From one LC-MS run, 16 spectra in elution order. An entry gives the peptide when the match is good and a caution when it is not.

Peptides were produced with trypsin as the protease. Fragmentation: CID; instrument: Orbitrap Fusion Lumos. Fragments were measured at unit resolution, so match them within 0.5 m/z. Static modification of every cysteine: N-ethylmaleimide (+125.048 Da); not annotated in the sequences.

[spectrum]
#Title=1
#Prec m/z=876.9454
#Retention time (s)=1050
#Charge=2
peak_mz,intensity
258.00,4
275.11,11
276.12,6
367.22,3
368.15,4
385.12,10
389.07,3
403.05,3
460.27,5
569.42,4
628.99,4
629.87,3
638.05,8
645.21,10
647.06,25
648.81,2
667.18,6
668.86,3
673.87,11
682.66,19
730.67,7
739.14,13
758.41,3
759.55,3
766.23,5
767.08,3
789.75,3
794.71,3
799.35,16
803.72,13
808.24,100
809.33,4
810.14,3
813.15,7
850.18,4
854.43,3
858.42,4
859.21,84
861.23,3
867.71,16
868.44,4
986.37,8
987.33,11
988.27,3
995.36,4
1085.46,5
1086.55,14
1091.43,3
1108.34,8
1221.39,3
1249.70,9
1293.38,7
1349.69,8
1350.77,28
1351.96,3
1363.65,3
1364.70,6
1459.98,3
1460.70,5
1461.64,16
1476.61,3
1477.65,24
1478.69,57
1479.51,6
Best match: HHQTYVN(+0.98)NLNAAIEK
Conf.: 0.55
Alternatives: HHQTYVNN(+0.98)LNAAIEK (confidence 0.25); HHQTYVNNLNAAIEK as its M+1 isotope (confidence 0.05)
Identified fragments under the best match:
y3 389.07
y4 460.27
y6 645.21
y7 758.41
y9 987.33
y10 1086.55
y11 1249.70
y12 1350.77
y13 1478.69
y14++ 808.24
b2 275.11
b3 403.05
b5 667.18
b6 766.23
b8 995.36
b9 1108.34
b11 1293.38
b12 1364.70
b13 1477.65
y8-H2O 854.43
y13-NH3 1461.64
y14-H2O++ 799.35
b3-H2O 385.12
b9-NH3 1091.43
b12-H2O++ 673.87
prec-H2O++ 867.71
y9 iso1 988.27
y12 iso1 1351.96
y13 iso1 1479.51

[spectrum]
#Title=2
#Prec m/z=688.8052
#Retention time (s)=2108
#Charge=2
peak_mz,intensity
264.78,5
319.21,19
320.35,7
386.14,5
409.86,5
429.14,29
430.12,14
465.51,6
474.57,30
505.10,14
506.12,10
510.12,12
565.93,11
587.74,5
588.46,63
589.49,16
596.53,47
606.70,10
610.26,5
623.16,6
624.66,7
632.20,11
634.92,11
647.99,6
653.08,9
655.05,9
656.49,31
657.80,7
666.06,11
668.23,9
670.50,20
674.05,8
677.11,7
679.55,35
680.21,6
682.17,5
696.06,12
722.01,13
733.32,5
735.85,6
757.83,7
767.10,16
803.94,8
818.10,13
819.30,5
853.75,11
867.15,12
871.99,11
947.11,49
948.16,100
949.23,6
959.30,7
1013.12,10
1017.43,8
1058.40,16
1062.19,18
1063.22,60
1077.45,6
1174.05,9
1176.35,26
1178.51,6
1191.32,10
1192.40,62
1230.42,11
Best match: ALEDPESEWGDK as its M+1 isotope
Conf.: 0.99
Alternatives: none
PTMs: none
Explained intensity: 22%
Bonds covered: 6 of 11
Identified fragments:
y3 319.21
y4 505.10
y8 947.11
y9 1062.19
y10 1191.32
y10++ 596.53
b4 429.14
b6 655.05
prec-H2O++ 679.55

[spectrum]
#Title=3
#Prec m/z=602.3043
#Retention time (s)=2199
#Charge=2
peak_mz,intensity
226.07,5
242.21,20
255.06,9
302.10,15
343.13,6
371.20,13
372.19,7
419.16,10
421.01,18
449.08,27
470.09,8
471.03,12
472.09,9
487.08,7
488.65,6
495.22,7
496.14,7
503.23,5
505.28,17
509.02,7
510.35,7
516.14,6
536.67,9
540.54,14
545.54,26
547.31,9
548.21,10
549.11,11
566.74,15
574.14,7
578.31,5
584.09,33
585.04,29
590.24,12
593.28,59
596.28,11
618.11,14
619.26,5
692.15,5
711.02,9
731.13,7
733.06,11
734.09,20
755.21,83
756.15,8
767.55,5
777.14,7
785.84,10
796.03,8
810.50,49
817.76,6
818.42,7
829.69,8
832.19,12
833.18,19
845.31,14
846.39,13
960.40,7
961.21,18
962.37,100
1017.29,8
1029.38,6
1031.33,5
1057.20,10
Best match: IQEVDAQ(+0.98)MLR
Conf.: 0.95
Alternatives: none
PTMs: deamidation on Q7
Explained intensity: 31%
Bonds covered: 7 of 9
Identified fragments:
y3 419.16
y4 548.21
y6 734.09
y7 833.18
y8 962.37
y9++ 545.54
b2 242.21
b3 371.20
b4 470.09
b9 1029.38
a3 343.13
prec-H2O++ 593.28

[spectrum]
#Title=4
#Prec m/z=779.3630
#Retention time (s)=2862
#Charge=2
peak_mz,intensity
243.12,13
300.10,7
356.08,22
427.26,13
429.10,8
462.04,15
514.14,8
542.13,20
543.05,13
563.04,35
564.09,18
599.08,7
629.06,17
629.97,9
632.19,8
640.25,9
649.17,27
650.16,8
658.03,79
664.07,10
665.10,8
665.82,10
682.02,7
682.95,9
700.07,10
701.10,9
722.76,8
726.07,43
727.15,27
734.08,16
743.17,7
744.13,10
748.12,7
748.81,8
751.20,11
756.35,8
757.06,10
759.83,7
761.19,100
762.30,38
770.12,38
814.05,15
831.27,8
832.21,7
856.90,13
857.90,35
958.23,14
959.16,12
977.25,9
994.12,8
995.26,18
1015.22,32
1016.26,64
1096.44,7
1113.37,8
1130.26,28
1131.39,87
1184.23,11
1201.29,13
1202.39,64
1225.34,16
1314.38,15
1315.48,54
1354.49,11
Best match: LELADGTMYTEEGK as its M+1 isotope
Conf.: 0.99
Alternatives: none
PTMs: none
Explained intensity: 33%
Bonds covered: 9 of 13
Identified fragments:
y4 462.04
y5 563.04
y6 726.07
y7++ 429.10
y8 958.23
y9 1015.22
y10 1130.26
y11 1201.29
y12 1314.38
y12++ 658.03
b3 356.08
b5 542.13
b6 599.08
b7 700.07
b8 831.27
y10-NH3 1113.37
y11-NH3 1184.23
b7-H2O 682.02
a5 514.14
prec-H2O++ 770.12

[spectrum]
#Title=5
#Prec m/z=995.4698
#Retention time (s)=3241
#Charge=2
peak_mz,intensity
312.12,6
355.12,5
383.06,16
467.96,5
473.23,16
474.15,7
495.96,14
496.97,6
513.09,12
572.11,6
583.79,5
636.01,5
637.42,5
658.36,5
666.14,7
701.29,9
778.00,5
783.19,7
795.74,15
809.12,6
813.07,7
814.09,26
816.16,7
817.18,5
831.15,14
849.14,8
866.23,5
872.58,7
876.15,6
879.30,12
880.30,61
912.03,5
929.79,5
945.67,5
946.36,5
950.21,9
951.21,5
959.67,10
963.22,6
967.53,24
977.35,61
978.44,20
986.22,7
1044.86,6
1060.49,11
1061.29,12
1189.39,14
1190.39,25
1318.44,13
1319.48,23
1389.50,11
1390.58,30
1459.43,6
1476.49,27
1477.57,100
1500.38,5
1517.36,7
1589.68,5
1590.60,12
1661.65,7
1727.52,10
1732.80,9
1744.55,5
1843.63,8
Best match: QEAAISAEEDEDEVNIVK as its M+1 isotope
Conf.: 0.98
Alternatives: none
PTMs: none
Explained intensity: 28%
Bonds covered: 11 of 17
Identified fragments:
y4 473.23
y6 701.29
y7 816.16
y9 1060.49
y10 1189.39
y11 1318.44
y12 1389.50
y13 1476.49
y14 1589.68
y14++ 795.74
y15++ 831.15
y16++ 866.23
b5 513.09
y13-NH3 1459.43
y17-NH3 1843.63
b3-NH3 312.12
b4-NH3 383.06
b5-NH3 495.96
b8-NH3 783.19
y4 iso1 474.15
b5-NH3 iso1 496.97

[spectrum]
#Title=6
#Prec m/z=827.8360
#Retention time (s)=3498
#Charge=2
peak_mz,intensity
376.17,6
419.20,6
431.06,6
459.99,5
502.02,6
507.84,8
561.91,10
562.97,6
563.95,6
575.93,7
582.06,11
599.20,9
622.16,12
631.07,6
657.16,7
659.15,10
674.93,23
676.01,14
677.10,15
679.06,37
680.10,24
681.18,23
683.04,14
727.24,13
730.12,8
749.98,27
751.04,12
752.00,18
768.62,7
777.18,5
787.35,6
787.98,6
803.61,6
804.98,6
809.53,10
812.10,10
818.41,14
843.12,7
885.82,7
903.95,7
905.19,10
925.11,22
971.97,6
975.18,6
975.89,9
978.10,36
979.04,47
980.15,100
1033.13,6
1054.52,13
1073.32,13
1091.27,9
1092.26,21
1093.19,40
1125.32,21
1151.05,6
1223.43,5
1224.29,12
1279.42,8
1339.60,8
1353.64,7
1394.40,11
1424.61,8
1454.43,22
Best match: VTDDMLCAGDMDGGK as its M+2 isotope
Conf.: 0.99
Alternatives: none
PTMs: only the fixed ones
Explained intensity: 24%
Bonds covered: 7 of 14
Identified fragments:
y6 622.16
y7 679.06
y8 749.98
y9 978.10
y10 1091.27
y14++ 777.18
b4 431.06
b5 561.91
b6 674.93
y10-H2O 1073.32
b6-H2O 657.16
prec-NH3++ 818.41
y8 iso1 751.04

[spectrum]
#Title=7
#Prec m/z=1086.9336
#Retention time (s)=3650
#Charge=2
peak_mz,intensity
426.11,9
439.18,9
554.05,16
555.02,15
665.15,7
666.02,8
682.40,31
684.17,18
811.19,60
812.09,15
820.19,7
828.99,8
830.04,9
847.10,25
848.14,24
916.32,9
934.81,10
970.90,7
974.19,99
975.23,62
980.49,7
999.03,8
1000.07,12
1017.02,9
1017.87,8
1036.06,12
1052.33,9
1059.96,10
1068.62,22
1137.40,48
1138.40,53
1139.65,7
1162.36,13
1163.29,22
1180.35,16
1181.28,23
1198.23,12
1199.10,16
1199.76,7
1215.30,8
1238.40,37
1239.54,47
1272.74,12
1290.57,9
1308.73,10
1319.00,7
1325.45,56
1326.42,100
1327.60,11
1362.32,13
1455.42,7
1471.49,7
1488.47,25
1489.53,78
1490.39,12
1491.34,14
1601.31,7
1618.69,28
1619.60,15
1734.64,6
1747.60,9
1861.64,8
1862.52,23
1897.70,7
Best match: YFDEEYSTYYEQDYEK as its M+1 isotope
Conf.: 0.95
Alternatives: none
PTMs: none
Explained intensity: 48%
Bonds covered: 11 of 15
Identified fragments:
y3 439.18
y4 554.05
y5 682.40
y6 811.19
y7 974.19
y8 1137.40
y9 1238.40
y10 1325.45
y11 1488.47
y14 1861.64
b3 426.11
b5 684.17
b6 847.10
b9 1198.23
b12 1618.69
y5-NH3 665.15
y11-NH3 1471.49
b5-H2O 666.02
b6-H2O 828.99
b7-H2O 916.32
b9-H2O 1180.35
b12-NH3 1601.31
y6 iso1 812.09
y7 iso1 975.23
b12 iso1 1619.60

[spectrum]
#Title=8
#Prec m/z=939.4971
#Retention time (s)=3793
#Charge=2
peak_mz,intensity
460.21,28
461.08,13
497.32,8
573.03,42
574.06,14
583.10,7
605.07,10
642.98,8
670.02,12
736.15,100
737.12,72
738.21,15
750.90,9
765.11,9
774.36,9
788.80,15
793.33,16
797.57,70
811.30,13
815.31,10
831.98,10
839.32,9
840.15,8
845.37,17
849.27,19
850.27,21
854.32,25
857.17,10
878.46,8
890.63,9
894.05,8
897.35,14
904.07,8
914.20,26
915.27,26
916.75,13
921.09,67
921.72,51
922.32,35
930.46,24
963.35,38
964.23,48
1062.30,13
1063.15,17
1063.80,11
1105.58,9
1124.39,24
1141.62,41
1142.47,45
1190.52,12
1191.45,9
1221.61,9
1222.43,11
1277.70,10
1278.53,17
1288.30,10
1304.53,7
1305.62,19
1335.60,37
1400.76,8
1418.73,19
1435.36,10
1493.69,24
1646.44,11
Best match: VAITGTGSQVN(+0.98)IYLNNGR
Conf.: 0.45
Alternatives: VAITGTGSQ(+0.98)VNIYLNNGR (confidence 0.20); VAITGTGSQVNIYLNNGR as its M+1 isotope (confidence 0.15); VAITGTGSQVNIYLNN(+0.98)GR (confidence 0.05)
Identified fragments under the best match:
y4 460.21
y5 573.03
y6 736.15
y7 849.27
y8 964.23
y11 1278.53
y12 1335.60
y14 1493.69
y15++ 797.57
y16++ 854.32
b9 815.31
b10 914.20
b12 1142.47
b13 1305.62
b14 1418.73
b7-NH3 583.10
b10-NH3 897.35
b12-H2O 1124.39
b14-H2O 1400.76
prec-H2O++ 930.46
y5 iso1 574.06

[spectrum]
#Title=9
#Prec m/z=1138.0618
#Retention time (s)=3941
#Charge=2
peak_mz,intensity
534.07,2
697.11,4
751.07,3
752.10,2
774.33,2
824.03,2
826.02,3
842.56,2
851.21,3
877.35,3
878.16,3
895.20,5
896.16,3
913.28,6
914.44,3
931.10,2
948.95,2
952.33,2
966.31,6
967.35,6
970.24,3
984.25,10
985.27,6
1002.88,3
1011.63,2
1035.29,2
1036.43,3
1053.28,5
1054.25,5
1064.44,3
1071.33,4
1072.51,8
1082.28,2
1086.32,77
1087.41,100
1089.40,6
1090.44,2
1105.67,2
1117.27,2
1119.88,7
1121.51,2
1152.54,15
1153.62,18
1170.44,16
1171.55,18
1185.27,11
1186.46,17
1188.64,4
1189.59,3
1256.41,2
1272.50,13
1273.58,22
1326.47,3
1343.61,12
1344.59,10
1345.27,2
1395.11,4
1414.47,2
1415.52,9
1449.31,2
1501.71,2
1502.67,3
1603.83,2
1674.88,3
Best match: VTTVTVATSAASVPYEYSENGK as its M+1 isotope
Conf.: 0.85
Alternatives: something unlisted (confidence 0.15)
PTMs: none
Explained intensity: 39%
Bonds covered: 8 of 21
Identified fragments:
y5 534.07
y6 697.11
y9 1086.32
y10 1185.27
y11 1272.50
y12 1343.61
y13 1414.47
y14 1501.71
b12 1089.40
b13 1188.64
y12-NH3 1326.47
b10-H2O 913.28
b11-H2O 984.25
b12-H2O 1071.33
b13-H2O 1170.44
b10-H2O iso1 914.44
b11-H2O iso1 985.27
b12 iso1 1090.44
b13 iso1 1189.59
y12 iso1 1344.59

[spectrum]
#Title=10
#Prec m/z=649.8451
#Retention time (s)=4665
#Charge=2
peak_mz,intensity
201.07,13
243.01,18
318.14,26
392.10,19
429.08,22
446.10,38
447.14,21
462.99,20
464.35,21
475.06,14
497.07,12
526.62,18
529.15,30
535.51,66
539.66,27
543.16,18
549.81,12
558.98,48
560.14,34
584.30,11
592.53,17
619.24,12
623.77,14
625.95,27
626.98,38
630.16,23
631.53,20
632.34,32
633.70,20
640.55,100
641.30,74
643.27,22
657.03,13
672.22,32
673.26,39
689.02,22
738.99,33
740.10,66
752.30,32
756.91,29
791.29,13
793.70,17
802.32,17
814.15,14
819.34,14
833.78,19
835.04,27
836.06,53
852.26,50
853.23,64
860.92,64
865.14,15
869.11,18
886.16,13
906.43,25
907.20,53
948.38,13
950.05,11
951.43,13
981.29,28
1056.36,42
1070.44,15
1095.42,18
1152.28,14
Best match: DLYAYLIQNGK as its M+1 isotope
Conf.: 0.65
Alternatives: DLYAYLIQ(+0.98)NGK (confidence 0.15); DLYAYLIQN(+0.98)GK (confidence 0.15)
Identified fragments under the best match:
y4 446.10
y5 558.98
y6 672.22
y7 835.04
y8 906.43
y9++ 535.51
b3 392.10
b4 462.99
b5 625.95
b6 738.99
b7 852.26

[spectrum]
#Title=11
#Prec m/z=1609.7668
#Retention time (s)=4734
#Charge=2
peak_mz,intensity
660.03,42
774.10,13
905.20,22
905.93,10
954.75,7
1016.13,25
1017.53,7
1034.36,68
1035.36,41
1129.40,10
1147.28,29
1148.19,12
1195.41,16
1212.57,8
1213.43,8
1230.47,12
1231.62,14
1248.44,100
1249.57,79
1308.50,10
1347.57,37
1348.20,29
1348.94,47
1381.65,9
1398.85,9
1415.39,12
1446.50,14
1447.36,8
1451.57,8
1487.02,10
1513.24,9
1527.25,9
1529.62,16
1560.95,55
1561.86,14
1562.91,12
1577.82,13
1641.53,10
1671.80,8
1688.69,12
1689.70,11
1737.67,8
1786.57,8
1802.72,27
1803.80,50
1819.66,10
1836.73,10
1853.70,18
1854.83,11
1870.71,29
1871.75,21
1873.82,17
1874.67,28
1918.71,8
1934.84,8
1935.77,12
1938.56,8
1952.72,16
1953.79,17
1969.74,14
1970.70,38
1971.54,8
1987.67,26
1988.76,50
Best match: SASAQVQTNELTNANQNVVTLEMNPEGTEK as its M+1 isotope
Conf.: 0.35
Alternatives: SASAQVQTNELTNAN(+0.98)QNVVTLEMNPEGTEK (confidence 0.20); SASAQVQTNELTNANQN(+0.98)VVTLEMNPEGTEK (confidence 0.15); SASAQVQTNELTNANQ(+0.98)NVVTLEMNPEGTEK (confidence 0.15)
Identified fragments under the best match:
y6 660.03
y7 774.10
y8 905.20
y9 1034.36
y10 1147.28
y11 1248.44
y12 1347.57
y13 1446.50
y14 1560.95
y15 1688.69
y16 1802.72
y17 1873.82
y18 1987.67
b11 1129.40
b12 1230.47
b14 1415.39
b15 1529.62
b18 1870.71
b19 1969.74
y9-NH3 1017.53
b12-H2O 1212.57
b18-NH3 1853.70
b19-NH3 1952.72
b10 or y9-H2O 1016.13
y9 iso1 1035.36
y10 iso1 1148.19
y11 iso1 1249.57
y13 iso1 1447.36
y14 iso1 1561.86
y15 iso1 1689.70
b18-NH3 iso1 1854.83
b18 iso1 1871.75
b19-NH3 iso1 1953.79

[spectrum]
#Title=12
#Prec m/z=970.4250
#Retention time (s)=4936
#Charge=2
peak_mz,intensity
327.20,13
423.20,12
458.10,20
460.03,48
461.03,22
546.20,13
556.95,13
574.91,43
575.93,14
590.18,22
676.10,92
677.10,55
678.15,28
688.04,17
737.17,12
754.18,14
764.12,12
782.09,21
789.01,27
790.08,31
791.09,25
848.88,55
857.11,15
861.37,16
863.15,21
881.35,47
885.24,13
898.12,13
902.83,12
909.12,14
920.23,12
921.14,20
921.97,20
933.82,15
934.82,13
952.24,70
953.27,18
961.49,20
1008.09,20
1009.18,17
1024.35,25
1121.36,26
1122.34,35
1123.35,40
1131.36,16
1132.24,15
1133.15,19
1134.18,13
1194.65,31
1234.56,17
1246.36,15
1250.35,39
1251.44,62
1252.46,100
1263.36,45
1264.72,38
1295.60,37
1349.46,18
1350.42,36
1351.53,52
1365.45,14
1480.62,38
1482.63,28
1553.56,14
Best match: ISADAMVENSMITDGCR as its M+2 isotope
Conf.: 0.90
Alternatives: ISADAMVEN(+0.98)SMITDGCR as its M+1 isotope (confidence 0.05)
PTMs: only the fixed ones
Explained intensity: 22%
Bonds covered: 8 of 16
Identified fragments under the best match:
y3 460.03
y4 574.91
y5 676.10
y7 920.23
y9 1121.36
y10 1250.35
y11 1349.46
y12 1480.62
b5 458.10
b7 688.04
b11-H2O 1131.36
y4 iso1 575.93

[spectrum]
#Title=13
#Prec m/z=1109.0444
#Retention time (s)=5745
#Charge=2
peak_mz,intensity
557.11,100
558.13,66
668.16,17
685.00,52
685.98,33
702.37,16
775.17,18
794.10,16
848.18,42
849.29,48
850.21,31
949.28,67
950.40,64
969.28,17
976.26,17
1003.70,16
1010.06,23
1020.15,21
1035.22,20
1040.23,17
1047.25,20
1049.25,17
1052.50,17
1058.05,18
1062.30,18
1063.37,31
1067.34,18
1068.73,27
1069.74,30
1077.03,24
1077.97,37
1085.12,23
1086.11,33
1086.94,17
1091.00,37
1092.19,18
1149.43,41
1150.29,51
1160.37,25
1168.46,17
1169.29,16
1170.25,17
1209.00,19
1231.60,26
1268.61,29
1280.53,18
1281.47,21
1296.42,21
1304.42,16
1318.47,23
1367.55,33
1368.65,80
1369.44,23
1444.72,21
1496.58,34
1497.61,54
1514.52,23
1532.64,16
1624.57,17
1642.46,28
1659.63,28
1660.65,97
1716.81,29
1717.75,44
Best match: TPLGMGYESMSLTYQPATLR as its M+1 isotope
Conf.: 0.99
Alternatives: none
PTMs: none
Explained intensity: 38%
Bonds covered: 10 of 19
Identified fragments:
y6 685.00
y7 848.18
y8 949.28
y9 1062.30
y10 1149.43
y11 1280.53
y12 1367.55
y13 1496.58
y15 1716.81
y19++ 1058.05
b8 849.29
b10 1067.34
b13 1368.65
y6-NH3 668.16
b7-H2O 702.37
b10-H2O 1049.25
y5 or b6 557.11
b15-NH3 or y14-NH3 1642.46
y14 or b15 1659.63
b8 iso1 850.21

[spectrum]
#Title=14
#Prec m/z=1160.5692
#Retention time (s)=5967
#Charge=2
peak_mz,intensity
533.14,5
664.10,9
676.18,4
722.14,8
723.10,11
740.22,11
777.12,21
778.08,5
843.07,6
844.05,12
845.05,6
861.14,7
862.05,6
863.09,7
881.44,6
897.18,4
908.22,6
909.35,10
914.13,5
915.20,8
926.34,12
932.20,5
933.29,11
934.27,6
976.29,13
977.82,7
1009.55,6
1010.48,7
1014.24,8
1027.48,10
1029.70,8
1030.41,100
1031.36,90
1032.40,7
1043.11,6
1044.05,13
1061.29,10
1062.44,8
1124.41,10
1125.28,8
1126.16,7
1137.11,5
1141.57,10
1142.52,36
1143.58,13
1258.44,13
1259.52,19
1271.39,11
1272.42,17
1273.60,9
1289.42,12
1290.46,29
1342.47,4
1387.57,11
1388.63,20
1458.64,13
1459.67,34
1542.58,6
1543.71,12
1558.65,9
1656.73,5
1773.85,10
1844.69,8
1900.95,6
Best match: TNTTESQVAEVEPGVLMLNMR as its M+1 isotope
Conf.: 0.65
Alternatives: TN(+0.98)TTESQVAEVEPGVLMLNMR (confidence 0.20); TNTTESQ(+0.98)VAEVEPGVLMLNMR (confidence 0.05)
Identified fragments under the best match:
y4 533.14
y5 664.10
y6 777.12
y8 933.29
y9 1030.41
y11 1258.44
y12 1387.57
y13 1458.64
b8 861.14
b9 932.20
b10 1061.29
b12 1289.42
b15 1542.58
b9-H2O 914.13
b9-NH3 915.20
b12-H2O 1271.39
b12-NH3 1272.42
y10-NH3 or b11-H2O 1142.52
y6 iso1 778.08
y8 iso1 934.27
b10 iso1 1062.44
b12-NH3 iso1 1273.60

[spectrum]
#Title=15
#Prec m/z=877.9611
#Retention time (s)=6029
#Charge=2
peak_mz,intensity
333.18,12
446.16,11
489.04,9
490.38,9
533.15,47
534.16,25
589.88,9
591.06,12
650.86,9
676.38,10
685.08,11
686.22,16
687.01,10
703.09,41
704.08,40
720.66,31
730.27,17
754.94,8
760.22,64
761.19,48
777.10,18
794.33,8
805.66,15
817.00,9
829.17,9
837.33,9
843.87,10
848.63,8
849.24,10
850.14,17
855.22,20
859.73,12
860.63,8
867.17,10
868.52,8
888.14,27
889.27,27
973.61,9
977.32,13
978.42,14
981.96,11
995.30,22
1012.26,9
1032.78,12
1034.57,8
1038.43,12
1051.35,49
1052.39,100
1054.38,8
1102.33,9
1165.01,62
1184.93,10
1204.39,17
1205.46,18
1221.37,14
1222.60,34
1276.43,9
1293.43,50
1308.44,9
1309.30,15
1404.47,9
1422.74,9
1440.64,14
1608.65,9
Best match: SNLFQ(+0.98)LYQGGISLGEK
Conf.: 0.80
Alternatives: SN(+0.98)LFQLYQGGISLGEK (confidence 0.10)
Identified fragments under the best match:
y3 333.18
y4 446.16
y5 533.15
y7 703.09
y8 760.22
y9 888.14
y10 1051.35
y12 1293.43
y13 1440.64
y13++ 720.66
b5 591.06
b7 867.17
b8 995.30
b9 1052.39
b11 1222.60
b12 1309.30
b15 1608.65
y12-NH3 1276.43
b7-H2O 849.24
b7-NH3 850.14
b8-H2O 977.32
b8-NH3 978.42
b11-H2O 1204.39
b11-NH3 1205.46
b13-H2O 1404.47
b6-H2O or y7-NH3 686.22

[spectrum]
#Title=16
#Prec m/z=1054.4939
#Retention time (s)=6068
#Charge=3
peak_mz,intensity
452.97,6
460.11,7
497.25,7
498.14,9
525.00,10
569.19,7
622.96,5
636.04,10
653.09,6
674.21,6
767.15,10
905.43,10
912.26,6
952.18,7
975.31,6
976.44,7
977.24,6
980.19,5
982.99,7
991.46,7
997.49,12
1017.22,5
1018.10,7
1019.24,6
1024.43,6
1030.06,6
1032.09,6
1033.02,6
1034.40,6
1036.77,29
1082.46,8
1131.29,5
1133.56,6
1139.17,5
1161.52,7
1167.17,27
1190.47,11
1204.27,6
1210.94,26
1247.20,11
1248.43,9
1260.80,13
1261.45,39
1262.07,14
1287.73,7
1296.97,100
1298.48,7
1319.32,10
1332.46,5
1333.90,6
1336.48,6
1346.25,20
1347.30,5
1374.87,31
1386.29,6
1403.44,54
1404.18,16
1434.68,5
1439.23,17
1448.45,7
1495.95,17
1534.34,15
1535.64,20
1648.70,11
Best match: AVNAGGVATSGLEMSQN(+0.98)AMHLSWSAAEVDEK
Conf.: 0.60
Alternatives: AVNAGGVATSGLEMSQ(+0.98)NAMHLSWSAAEVDEK (confidence 0.15); AVNAGGVATSGLEMSQNAMHLSWSAAEVDEK as its M+1 isotope (confidence 0.15)
Identified fragments under the best match:
y9 1034.40
y18++ 1018.10
y19++ 1082.46
y20++ 1139.17
y22++ 1210.94
y23++ 1261.45
y24++ 1296.97
y26++ 1374.87
y27++ 1403.44
y28++ 1439.23
y29++ 1495.95
b7 569.19
b28++ 1386.29
b29-H2O++ 1434.68